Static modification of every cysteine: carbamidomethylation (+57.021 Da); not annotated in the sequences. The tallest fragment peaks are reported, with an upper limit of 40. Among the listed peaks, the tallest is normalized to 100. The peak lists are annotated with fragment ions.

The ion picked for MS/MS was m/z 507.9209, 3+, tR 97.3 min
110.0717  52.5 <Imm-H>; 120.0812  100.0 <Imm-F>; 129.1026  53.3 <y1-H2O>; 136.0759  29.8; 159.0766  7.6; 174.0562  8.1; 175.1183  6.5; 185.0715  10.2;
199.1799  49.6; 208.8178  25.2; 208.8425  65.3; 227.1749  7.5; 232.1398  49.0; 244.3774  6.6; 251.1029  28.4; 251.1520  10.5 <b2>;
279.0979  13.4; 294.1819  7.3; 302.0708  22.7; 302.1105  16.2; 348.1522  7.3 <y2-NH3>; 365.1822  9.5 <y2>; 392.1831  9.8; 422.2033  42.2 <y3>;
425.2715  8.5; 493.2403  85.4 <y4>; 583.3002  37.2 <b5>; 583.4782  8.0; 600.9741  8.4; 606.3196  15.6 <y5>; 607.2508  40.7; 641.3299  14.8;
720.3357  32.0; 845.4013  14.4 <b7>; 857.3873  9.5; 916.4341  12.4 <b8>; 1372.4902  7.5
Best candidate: IHFNAFDALAGW(diox)K
Confidence: 90%
Modifications: dioxidation on W12; Formula: C72H100N18O19; Calculated mass: 1520.7412 Da; Matched intensity: 47%; Neutral mass: 1520.741 Da; Residues the ladder does not order: I1-H2, F3-A5, F6-D7, W12-K13

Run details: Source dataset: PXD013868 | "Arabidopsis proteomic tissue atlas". organism=Arabidopsis thaliana. Sample conditions: strain: Columbia-0; genotype: wild type. Enzyme: trypsin. Recorded with HCD fragmentation (instrument: Q Exactive HF).